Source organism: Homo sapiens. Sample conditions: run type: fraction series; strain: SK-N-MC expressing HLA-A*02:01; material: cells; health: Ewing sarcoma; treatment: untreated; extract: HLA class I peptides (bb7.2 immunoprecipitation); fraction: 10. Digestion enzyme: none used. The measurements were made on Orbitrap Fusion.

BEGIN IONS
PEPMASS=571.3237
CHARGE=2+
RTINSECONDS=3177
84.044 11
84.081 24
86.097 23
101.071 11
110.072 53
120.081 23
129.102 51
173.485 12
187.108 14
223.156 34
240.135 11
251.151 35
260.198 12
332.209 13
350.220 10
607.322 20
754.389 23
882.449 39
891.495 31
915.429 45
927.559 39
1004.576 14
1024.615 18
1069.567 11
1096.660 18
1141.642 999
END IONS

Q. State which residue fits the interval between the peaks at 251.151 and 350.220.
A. The residue mass of valine (V) is 99.068, which matches the gap of 99.069.

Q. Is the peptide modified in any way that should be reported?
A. No, there is none to report.

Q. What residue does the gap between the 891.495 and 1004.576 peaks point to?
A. Gap of 113.081 observed, consistent with residue mass 113.084 for leucine or isoleucine (L/I).

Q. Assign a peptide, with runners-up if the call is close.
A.
- HLVEQFQKL (very high)

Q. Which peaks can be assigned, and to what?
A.
84.044  E-H2O immonium
84.081  K-NH3 immonium
86.097  L/I immonium
101.071  Q immonium
110.072  H immonium
120.081  F immonium
223.156  a2
240.135  b4²⁺
251.151  b2
260.198  y2
332.209  b3-H2O
350.220  b3
607.322  b5
754.389  b6
882.449  b7
891.495  y7
1004.576  y8
1141.642  parent